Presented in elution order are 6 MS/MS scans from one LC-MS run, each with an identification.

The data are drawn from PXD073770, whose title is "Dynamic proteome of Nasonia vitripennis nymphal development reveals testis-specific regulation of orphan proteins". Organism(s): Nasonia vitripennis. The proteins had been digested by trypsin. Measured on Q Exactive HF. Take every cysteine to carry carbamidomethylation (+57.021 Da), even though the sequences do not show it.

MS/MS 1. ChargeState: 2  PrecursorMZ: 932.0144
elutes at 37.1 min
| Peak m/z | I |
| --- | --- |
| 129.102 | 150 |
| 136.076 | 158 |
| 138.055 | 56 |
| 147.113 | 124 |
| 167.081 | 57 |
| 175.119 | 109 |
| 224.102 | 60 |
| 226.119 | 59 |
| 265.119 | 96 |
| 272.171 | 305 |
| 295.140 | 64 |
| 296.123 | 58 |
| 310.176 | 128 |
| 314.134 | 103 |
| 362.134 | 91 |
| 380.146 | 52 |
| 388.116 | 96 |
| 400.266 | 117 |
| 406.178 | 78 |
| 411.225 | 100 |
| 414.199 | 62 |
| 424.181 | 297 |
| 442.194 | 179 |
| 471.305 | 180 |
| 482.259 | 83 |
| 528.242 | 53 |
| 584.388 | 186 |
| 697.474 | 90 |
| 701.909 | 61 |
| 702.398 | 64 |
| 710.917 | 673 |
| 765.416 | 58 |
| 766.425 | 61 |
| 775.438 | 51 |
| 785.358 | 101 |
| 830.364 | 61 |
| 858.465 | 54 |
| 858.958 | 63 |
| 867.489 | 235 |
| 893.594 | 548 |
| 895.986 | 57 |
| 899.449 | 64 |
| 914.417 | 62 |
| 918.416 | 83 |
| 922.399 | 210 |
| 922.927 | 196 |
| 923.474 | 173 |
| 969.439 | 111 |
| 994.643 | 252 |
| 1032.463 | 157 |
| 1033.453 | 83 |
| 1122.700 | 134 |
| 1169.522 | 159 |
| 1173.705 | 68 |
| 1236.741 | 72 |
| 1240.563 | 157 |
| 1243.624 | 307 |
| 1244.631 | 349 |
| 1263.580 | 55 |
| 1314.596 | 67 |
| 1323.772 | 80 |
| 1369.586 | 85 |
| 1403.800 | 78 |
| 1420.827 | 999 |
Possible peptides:
  AGPSEPSNQTPVIIAKPR isolated at M+1, firm
Neutral mass: 1862.014 Da (M+1 peak) | Order not shown by the fragments: P11-V12
Identified fragments:
1420.827	y13
710.917	y13(2+)
893.594	y8
272.171	y2
424.181	b5-H2O
994.643	y9
867.489	y16(2+)
584.388	y5
471.305	y4
442.194	b5
1122.700	y10
400.266	y3
175.119	y1
314.134	int. PSE
697.474	y6
1323.772	y12
1403.800	y13-NH3
1236.741	y11
702.398	y13-NH3(2+)
295.140	b4-H2O
414.199	a5
701.909	y13-H2O(2+)
226.119	b3
296.123	int. PSE-H2O
895.986	y17(2+)
528.242	int. PSNQT
775.438	y14(2+)

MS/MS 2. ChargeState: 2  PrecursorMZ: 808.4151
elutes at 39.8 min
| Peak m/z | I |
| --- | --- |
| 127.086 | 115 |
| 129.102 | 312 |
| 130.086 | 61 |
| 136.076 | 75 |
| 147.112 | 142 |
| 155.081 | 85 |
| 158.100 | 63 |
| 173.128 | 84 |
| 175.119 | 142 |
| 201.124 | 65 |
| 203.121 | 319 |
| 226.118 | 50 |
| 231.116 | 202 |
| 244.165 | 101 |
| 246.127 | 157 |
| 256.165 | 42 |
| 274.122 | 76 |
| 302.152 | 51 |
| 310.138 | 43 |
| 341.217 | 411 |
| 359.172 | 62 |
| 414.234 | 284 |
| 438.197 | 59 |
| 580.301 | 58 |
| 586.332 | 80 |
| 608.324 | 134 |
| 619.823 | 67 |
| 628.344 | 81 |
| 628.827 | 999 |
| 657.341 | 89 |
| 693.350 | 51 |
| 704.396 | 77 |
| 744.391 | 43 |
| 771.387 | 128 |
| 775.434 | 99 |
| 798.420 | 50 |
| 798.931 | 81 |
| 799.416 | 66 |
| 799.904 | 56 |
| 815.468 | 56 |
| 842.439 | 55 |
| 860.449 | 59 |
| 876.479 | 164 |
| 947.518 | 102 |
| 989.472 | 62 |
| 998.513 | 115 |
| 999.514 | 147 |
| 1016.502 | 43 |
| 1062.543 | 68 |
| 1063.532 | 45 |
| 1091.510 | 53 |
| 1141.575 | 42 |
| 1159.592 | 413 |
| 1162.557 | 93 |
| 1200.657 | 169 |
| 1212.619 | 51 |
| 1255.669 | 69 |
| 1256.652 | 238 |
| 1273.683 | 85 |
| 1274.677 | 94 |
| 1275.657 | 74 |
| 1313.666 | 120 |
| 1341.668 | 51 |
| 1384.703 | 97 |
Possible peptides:
  MVAGPPDATATANATVK isolated at M+1, firm
Neutral mass: 1614.816 Da (M+1 peak) | Order not shown by the fragments: M1-V2, T11-V16
Identified fragments:
628.827	y13(2+)
1159.592	y12
203.121	a2
129.102	y1-H2O
1256.652	y13
231.116	b2
876.479	y9
147.112	y1
1313.666	y14
127.086	int. GP-CO
947.518	y10
775.434	y8
1384.703	y15
657.341	y14(2+)
155.081	int. GP
173.128	int. TV-CO
704.396	y7
1062.543	y11
619.823	y13-H2O(2+)
201.124	int. TV
359.172	b4
130.086	y1-NH3
580.301	y12(2+)
302.152	b3
226.118	int. AGP
310.138	int. PPD
1141.575	y12-H2O

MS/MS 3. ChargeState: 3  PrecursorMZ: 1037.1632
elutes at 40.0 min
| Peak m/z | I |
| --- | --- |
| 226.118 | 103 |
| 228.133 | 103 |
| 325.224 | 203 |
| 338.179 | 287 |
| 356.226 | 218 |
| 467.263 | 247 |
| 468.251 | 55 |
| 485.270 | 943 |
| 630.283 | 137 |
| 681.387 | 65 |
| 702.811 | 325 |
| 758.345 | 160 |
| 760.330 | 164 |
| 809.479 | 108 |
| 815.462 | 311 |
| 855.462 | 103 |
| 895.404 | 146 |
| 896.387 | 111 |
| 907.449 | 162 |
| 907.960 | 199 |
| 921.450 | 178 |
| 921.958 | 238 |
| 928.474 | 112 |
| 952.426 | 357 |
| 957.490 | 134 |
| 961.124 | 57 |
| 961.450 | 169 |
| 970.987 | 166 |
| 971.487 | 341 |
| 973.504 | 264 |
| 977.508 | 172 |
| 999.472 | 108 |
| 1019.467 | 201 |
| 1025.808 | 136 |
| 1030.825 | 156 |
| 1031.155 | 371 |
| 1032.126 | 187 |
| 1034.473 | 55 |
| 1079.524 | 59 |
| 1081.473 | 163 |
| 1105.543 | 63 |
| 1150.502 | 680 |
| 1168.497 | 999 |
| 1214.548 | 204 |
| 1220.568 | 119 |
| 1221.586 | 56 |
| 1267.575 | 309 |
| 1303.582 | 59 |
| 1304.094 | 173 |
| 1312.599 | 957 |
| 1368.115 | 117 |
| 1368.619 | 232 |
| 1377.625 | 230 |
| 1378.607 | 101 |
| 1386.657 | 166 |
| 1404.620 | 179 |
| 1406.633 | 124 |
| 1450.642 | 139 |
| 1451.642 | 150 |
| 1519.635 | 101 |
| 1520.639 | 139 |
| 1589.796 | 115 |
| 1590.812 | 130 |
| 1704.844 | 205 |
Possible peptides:
  LNKEPVKPIEYYDDHVSEGHQYEYR isolated at M+1, firm
Neutral mass: 3108.468 Da (M+1 peak) | Order not shown by the fragments: L1-N2, P5-V6, P8-D13, Y22-E23, Y24-R25
Identified fragments:
1168.497	y9
1312.599	y21(2+)
485.270	b4
1150.502	y18(2+)
1031.155	prec-NH3(3+)
952.426	y7
971.487	b16(2+) 13C
702.811	y11(2+)
1267.575	y10
338.179	y2
467.263	b4-H2O
921.958	b15(2+) 13C
1368.619	y22-NH3(2+)
1377.625	b23-NH3(2+)
356.226	b3
1704.844	b14
1214.548	y19(2+)
325.224	int. PVK
1404.620	y11
921.450	b15(2+)
1304.094	y21-NH3(2+)
970.987	b16(2+)
760.330	y12(2+)
1081.473	y8
758.345	y5
1030.825	prec-H2O(3+)
895.404	y6
1520.639	y12 13C
630.283	y4
1590.812	b13 13C
1368.115	y22-H2O(2+)
1589.796	b13
809.479	b7
228.133	b2
1519.635	y12
681.387	b6
1303.582	y21-H2O(2+)
468.251	b4-NH3

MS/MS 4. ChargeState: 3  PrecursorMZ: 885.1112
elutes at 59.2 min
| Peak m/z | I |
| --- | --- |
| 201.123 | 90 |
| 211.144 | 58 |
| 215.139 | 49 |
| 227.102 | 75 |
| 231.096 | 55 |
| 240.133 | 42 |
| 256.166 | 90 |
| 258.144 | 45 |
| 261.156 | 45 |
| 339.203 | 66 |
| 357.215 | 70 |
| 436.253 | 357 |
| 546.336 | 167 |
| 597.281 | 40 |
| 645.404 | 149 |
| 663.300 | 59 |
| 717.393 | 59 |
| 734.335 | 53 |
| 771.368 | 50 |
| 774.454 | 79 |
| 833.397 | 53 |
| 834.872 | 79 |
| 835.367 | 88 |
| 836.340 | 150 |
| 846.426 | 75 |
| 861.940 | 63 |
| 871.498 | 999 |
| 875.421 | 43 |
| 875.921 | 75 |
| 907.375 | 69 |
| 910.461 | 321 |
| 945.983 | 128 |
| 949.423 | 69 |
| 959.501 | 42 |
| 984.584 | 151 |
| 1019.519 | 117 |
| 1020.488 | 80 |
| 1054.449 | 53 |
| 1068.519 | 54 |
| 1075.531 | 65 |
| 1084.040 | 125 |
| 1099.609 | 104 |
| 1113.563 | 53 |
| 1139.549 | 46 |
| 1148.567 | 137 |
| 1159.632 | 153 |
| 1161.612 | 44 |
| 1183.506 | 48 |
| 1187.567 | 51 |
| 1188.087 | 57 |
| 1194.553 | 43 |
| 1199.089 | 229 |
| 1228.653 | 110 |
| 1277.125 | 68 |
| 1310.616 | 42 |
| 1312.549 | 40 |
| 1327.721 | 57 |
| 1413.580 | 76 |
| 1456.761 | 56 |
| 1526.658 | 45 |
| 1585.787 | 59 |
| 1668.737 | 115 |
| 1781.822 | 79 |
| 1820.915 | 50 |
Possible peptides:
  VGVTEEFAPHEEVEDIPEVGVSKR isolated at M+1, firm
Neutral mass: 2652.312 Da (M+1 peak) | Order not shown by the fragments: G2-V3, H10-E11, G20-R24
Identified fragments:
871.498	y8
436.253	y8(2+)
910.461	y16(2+)
1199.089	y21(2+)
546.336	y5
984.584	y9
645.404	y6
1148.567	y20(2+)
945.983	y17(2+)
1084.040	y19(2+)
1019.519	y18(2+)
1668.737	b15
1228.653	y11
1099.609	y10
256.166	b3
201.123	int. VT
835.367	b15(2+) 13C
774.454	y7
834.872	b15(2+)
1781.822	b16
227.102	int. PE
357.215	b4
1277.125	y23(2+)
339.203	b4-H2O
1075.531	y19-NH3(2+)
861.940	y15(2+)
663.300	b12(2+)
211.144	int. IP
1327.721	y12
1456.761	y13
231.096	int. TE
833.397	b8
1139.549	y20-H2O(2+)
258.144	int. GVT
240.133	int. GVT-H2O
597.281	b6-H2O

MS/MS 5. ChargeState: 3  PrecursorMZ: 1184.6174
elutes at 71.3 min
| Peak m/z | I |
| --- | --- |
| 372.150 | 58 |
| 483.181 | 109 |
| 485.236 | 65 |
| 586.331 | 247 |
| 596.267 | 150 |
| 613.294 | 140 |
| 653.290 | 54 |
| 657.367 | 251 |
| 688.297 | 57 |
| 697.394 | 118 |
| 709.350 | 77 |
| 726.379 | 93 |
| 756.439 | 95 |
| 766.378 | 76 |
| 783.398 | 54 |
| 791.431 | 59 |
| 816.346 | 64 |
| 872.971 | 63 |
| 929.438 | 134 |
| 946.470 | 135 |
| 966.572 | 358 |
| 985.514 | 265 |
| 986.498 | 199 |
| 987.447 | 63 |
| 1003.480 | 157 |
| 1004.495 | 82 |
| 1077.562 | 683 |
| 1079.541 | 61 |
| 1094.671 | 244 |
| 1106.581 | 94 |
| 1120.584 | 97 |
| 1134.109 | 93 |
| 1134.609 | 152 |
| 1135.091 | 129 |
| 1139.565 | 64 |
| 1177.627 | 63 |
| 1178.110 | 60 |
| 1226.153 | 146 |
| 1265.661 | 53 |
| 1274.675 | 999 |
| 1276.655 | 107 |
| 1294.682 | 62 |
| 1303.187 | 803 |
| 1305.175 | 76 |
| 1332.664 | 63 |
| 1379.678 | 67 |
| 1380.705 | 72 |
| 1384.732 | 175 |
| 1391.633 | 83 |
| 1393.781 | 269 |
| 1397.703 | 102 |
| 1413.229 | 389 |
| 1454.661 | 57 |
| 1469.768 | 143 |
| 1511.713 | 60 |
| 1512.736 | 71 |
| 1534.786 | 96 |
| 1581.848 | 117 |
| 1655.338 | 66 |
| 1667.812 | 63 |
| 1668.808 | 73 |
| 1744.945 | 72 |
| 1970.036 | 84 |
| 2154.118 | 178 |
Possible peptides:
  IQAGNELGYGPPSLPSPQYSTPSDKPIVAPSNIR isolated at M+1, firm
Neutral mass: 3550.830 Da (M+1 peak) | Order not shown by the fragments: I1-Q2, A3-E6, P15-S16, P17-Q18, S20-T21, P22-D24, P26-I27, P30-R34
Identified fragments:
1274.675	y24(2+)
1303.187	y25(2+)
1077.562	y20(2+)
1413.229	y27(2+)
966.572	y9
1393.781	y13
985.514	y18(2+)
657.367	y6
586.331	y5
1094.671	y10
2154.118	y20
1384.732	y26(2+)
1003.480	b10
1134.609	y21(2+) 13C
596.267	b6-NH3
1226.153	y23(2+)
1469.768	y28(2+)
613.294	b6
946.470	b9
929.438	b9-NH3
697.394	y13(2+)
1581.848	y15
1397.703	b14
756.439	y7
1134.109	y21(2+)
726.379	b7
1970.036	y18
709.350	b7-NH3
766.378	b8-NH3
1744.945	y16
1379.678	b14-H2O
1655.338	y32(2+)
1177.627	y22(2+)
1332.664	b26-H2O(2+)
872.971	y16(2+)
1294.682	y25-NH3(2+)
791.431	y15(2+)
372.150	int. AGNE
783.398	b8
1265.661	y24-H2O(2+)

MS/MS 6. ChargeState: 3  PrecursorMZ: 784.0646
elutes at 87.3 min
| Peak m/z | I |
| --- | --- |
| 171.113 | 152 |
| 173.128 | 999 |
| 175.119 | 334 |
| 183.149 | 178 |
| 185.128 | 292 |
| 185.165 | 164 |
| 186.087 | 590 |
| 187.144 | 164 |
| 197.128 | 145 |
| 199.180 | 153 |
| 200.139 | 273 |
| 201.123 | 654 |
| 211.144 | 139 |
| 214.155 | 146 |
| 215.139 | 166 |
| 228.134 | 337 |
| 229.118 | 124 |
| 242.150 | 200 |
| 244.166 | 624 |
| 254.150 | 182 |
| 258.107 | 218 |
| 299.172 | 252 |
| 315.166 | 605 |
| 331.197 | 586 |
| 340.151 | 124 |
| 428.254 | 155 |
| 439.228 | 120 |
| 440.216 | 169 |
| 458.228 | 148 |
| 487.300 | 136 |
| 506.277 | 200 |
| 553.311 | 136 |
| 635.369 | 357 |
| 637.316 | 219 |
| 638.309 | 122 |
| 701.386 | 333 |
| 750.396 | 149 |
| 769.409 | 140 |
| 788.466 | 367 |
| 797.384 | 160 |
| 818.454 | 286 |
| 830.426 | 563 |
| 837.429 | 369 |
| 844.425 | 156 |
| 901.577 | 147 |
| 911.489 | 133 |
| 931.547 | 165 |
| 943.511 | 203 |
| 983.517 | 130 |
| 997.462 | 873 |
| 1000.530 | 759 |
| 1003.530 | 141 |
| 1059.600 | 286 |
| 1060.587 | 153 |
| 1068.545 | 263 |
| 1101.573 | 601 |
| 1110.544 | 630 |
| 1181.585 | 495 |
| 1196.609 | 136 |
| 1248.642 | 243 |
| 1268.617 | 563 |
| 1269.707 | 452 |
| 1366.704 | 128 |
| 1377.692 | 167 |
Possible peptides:
  SINLSESLQEFTGLEEQLSPK isolated at M+1, good
Neutral mass: 2349.172 Da (M+1 peak) | Order not shown by the fragments: S1-I2, S5-Q9, E16-L18, P20-K21
Identified fragments:
173.128	a2
1000.530	y9
201.123	b2
244.166	y2
315.166	b3
1101.573	y10
331.197	y3
830.426	y7
701.386	y6
1248.642	y11
943.511	y8
1377.692	y12
428.254	b4
983.517	y9-NH3